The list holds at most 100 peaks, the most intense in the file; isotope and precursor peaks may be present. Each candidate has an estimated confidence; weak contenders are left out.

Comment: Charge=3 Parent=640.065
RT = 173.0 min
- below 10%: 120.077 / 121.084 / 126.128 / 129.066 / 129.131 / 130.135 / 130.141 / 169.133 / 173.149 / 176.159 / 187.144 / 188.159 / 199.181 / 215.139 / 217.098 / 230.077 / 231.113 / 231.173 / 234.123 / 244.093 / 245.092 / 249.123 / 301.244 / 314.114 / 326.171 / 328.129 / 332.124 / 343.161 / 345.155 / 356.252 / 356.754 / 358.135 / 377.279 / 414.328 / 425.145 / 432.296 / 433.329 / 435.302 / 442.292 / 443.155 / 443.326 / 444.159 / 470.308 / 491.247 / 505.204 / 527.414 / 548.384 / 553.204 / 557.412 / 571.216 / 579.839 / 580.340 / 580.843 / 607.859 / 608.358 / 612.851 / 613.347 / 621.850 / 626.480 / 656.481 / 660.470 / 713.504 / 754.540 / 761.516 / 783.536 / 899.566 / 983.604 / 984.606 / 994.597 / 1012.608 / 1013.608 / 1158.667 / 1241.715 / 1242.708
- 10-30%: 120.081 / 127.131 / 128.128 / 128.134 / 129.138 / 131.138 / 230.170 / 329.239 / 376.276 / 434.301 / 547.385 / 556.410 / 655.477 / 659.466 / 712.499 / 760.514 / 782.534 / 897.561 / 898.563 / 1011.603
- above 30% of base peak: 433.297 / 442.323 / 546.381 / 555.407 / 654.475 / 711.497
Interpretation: [TMT6plex]-VLLVGADNFTLLGK[TMT6plex] - 0.99
Molecular formula: C84[13C]8H154N18[15N]2O23
Monoisotopic mass: 1917.1705 Da
Matched intensity: 89%
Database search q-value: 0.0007
Measured neutral mass: 1917.173 Da
Labelled peaks: F immonium at 120.081 | F immonium isotope at 121.084 | tag reporter at 126.128 | tag reporter at 127.131 | tag reporter at 128.128 | tag reporter at 128.134 | int GA at 129.066 | tag reporter at 129.131 | tag reporter at 129.138 | tag reporter at 130.135 | tag reporter at 130.141 | tag reporter at 131.138 | int TL-28 at 187.144 | int TL at 215.139 | int DN at 230.077 | cleaved tag at 230.170 | int FT-18 at 231.113 | cleaved tag isotope at 231.173 | int GAD at 244.093 | int FT at 249.123 | a1 at 301.244 | b1 at 329.239 | int VGAD at 343.161 | int GADN at 358.135 | y1 at 376.276 | y1 isotope at 377.279 | a2 at 414.328 | y2 at 433.297 | y2 isotope at 434.301 | y2 2nd isotope at 435.302 | b2 at 442.323 | b2 isotope at 443.326 | a3 at 527.414 | y3 at 546.381 | y3 isotope at 547.385 | y3 2nd isotope at 548.384 | b3 at 555.407 | b3 isotope at 556.410 | b3 2nd isotope at 557.412 | a4 at 626.480 | b4 at 654.475 | b4 isotope at 655.477 | b4 2nd isotope at 656.481 | y4 at 659.466 | y4 isotope at 660.470 | b5 at 711.497 | b5 isotope at 712.499 | b5 2nd isotope at 713.504 | a6 at 754.540 | y5 at 760.514 | y5 isotope at 761.516 | b6 at 782.534 | b6 isotope at 783.536 | b7 at 897.561 | b7 isotope at 898.563 | b7 2nd isotope at 899.566 | a8 at 983.604 | a8 isotope at 984.606 | b8 at 1011.603 | b8 isotope at 1012.608 | b8 2nd isotope at 1013.608 | b9 at 1158.667 | b10-18 at 1241.715 | b10-18 isotope at 1242.708

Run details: Sample organism: Homo sapiens. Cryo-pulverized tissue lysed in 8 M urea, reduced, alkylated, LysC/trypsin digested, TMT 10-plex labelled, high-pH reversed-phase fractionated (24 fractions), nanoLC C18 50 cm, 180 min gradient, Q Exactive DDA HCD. Sample conditions: material: lung tissue; clinical group: never-smoker lung adenocarcinoma without EGFR or ALK alteration; extract: tryptic peptides, high-pH reversed-phase fraction, global proteome; fraction: 5. Enzymatic digestion was performed using trypsin. Measured on Q Exactive (HCD).